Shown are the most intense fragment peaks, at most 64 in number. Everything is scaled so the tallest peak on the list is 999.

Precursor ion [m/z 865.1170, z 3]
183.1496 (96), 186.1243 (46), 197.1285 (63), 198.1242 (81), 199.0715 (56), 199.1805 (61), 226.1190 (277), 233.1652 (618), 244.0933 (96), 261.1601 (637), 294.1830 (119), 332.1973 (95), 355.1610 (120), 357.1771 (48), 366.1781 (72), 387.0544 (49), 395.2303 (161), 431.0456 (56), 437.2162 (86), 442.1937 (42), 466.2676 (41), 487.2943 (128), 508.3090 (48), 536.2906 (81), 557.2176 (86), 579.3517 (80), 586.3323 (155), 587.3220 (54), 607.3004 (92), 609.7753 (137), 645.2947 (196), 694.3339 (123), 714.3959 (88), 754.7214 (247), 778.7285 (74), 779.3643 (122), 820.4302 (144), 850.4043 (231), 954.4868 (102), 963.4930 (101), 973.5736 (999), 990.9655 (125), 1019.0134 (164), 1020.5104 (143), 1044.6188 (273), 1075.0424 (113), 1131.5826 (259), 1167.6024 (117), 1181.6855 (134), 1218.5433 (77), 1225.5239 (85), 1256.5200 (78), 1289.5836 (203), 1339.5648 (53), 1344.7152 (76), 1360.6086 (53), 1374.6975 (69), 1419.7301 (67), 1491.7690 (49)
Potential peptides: {"LFAPQESDTLFYHAPPLSAITFK": "99%"}
Modified residues: none
Formula: C124H181N27O34
Monoisotopic mass: 2592.3264 Da
Share of listed intensity explained: 60%
Bonds covered: 12 of 22
Protein: Zinc finger and BTB domain containing 21 (Zbtb21, E9Q444)
Location: 1046-1068
Species: Mus musculus
Neutral mass: 2592.329 Da
Order not fixed by the main ion series: L1-F2, P4-Q5, S7-F11, P15-S18, F22-K23
Peak annotations: [(973.5736, "y9"), (261.1601, "b2"), (233.1652, "a2"), (226.1190, "internal PQ"), (1044.6188, "y10"), (1131.5826, "y20²⁺"), (754.7214, "y20³⁺"), (850.4043, "b15-H2O²⁺"), (1019.0134, "y18²⁺"), (395.2303, "y3"), (1181.6855, "y11"), (487.2943, "y9²⁺"), (355.1610, "internal PQE"), (294.1830, "y2"), (954.4868, "y17²⁺"), (332.1973, "b3"), (557.2176, "internal PQESD"), (198.1242, "internal PQ-CO"), (579.3517, "y5"), (1344.7152, "y12"), (508.3090, "y4"), (442.1937, "internal PQES"), (466.2676, "internal PPLSA")]

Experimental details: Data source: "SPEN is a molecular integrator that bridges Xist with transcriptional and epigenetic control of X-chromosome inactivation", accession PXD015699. The sample derives from Mus musculus. Sample conditions: material: nuclear extract; extract: GFP-trap immunoprecipitate. Protease: trypsin. For these measurements the instrument was Q Exactive HF-X and fragmentation was done by HCD.